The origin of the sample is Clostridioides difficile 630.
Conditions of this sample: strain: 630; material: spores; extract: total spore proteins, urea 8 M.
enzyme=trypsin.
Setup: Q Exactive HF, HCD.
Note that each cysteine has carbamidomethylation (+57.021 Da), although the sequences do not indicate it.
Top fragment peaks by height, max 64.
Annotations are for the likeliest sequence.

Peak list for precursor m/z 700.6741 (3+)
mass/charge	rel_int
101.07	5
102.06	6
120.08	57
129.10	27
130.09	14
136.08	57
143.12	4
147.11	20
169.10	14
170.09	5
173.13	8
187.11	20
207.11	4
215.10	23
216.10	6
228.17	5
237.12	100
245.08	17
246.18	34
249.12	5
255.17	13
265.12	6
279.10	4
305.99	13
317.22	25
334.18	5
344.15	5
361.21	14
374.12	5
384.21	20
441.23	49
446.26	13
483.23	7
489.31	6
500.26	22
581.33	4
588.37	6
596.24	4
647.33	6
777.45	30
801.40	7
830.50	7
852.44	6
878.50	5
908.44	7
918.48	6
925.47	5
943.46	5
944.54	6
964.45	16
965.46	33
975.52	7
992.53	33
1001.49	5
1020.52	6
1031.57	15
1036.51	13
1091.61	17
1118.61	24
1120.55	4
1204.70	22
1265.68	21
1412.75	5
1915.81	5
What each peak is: 147.11 (y1), 246.18 (y2), 361.21 (y3), 489.31 (y4), 588.37 (y5), 830.50 (y7), 944.54 (y8), 1031.57 (y9), 1118.61 (y10), 1265.68 (y11), 1412.75 (y12), 943.46 (y16^2), 215.10 (b2), 344.15 (b3), 129.10 (y1-H2O), 130.09 (y1-NH3), 228.17 (y2-H2O), 187.11 (a2), 374.12 (int(DEE)), 102.06 (E immonium), 120.08 (F immonium)
Plausible peptides:
1) VDEENTFFSSNEIVKDVK - 99%
PTMs: none
Theoretical neutral mass: 2099.0059 Da
Error: -2.6 ppm
Residues the ladder does not order: V1-D2, E4-T6, E12-I13